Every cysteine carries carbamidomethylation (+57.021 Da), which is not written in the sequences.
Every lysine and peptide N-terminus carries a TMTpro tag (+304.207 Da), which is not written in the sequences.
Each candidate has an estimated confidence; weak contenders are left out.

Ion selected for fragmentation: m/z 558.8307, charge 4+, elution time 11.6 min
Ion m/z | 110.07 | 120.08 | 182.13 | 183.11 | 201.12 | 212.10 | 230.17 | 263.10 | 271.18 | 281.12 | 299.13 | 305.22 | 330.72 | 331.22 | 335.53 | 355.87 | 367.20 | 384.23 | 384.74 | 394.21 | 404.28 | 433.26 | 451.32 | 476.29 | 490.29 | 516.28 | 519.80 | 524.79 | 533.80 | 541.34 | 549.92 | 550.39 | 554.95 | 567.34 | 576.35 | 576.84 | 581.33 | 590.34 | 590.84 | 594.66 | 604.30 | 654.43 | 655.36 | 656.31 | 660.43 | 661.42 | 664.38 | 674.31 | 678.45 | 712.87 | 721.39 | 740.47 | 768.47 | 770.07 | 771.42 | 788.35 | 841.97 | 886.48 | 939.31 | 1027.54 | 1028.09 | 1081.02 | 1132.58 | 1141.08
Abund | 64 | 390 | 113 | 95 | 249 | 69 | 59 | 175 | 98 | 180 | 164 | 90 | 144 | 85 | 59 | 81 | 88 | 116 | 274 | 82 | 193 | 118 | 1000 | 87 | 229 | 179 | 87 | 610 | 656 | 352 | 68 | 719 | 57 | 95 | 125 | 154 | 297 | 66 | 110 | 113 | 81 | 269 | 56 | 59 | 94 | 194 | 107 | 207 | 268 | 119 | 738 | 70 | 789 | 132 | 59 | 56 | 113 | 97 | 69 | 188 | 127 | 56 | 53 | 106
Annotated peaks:
  451.32 y1
  550.39 y2
  678.45 y3
  404.28 b1
  541.34 b2
  271.18 b2++
  654.43 b3
  768.47 b4
  384.74 b4++
  433.26 b5++
  490.29 b6++
  533.80 b7++
  590.34 b8++
  721.39 b10++
  841.97 b12++
  660.43 y3-H2O
  661.42 y3-NH3
  331.22 y3-NH3++
  524.79 b7-H2O++
  581.33 b8-H2O++
  655.36 b9-NH3++
  712.87 b10-NH3++
  740.47 a4
  183.11 int(SL-H2O)
  201.12 int(SL)
  212.10 int(NP)
  263.10 int(FD)
  281.12 int(PNS-H2O)
  299.13 int(PNS)
  674.31 int(PNSLFD)
  110.07 immonium H
  120.08 immonium F
  305.22 whole tag
Ranking:
1) VHINPNSLFDIQVK, probability 0.99
Modifications: only the fixed ones; Molecular formula: C90[13C]14H168N22[15N]4O27; Calculated monoisotopic mass: 2231.2923 Da; Precursor error: +0.6 ppm; Explained intensity: 75%; Order not shown by the fragments: F9-D10

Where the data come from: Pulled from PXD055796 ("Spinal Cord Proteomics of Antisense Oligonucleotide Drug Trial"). The sample was taken from Homo sapiens. Experimental condition: run type: fraction series; material: spinal cord tissue; extract: high-pH reversed-phase peptide fraction; fraction: 28. Proteolysis: trypsin. Instrument and fragmentation method: Orbitrap Astral, HCD.